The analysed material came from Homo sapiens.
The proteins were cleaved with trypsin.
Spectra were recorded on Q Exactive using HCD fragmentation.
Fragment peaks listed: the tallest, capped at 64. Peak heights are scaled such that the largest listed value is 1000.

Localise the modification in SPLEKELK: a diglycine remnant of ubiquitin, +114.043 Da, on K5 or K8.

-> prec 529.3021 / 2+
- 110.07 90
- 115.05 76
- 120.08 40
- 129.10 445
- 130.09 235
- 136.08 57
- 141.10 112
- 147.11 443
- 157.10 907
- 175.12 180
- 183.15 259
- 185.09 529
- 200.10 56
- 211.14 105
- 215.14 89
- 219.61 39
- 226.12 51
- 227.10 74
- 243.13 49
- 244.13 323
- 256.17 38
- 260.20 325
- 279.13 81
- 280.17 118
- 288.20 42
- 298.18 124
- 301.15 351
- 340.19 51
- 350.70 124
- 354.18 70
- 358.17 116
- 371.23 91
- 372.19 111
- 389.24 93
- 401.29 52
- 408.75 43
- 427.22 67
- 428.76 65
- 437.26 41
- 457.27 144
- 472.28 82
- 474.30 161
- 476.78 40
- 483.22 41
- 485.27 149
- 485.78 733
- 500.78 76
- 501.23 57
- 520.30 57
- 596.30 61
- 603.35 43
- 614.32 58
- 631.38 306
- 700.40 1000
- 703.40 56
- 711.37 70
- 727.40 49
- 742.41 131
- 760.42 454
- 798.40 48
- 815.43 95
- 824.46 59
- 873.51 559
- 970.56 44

K5 accounts for y1 at 147.11, y2 at 260.20 and y3 at 389.24, which K8 cannot do. The position is K5, as in SPLEK(gg)ELK.

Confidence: good, 90%
Peak assignments:
- y1-H2O, 129.10
- y1-NH3, 130.09
- y1, 147.11
- a2, 157.10
- int(PL-CO), 183.15
- b2, 185.09
- int(PL), 211.14
- int(LE-CO), 215.14
- int(LE), 243.13
- y2, 260.20
- b3-H2O, 280.17
- b3, 298.18
- int(PLE), 340.19
- int(EK(gg)-H2O), 354.18
- y3-H2O, 371.23
- int(EK(gg)), 372.19
- y3, 389.24
- b4, 427.22
- y6++, 437.26
- y7-H2O++, 476.78
- int(EK(gg)E-H2O), 483.22
- int(LEK(gg)), 485.27
- y7++, 485.78
- int(EK(gg)E), 501.23
- parent-H2O++, 520.30
- int(LEK(gg)E), 614.32
- y4, 631.38
- int(PLEK(gg)E), 711.37
- y5-H2O, 742.41
- y5, 760.42
- b6, 798.40
- int(PLEK(gg)EL), 824.46
- y6, 873.51
- y7, 970.56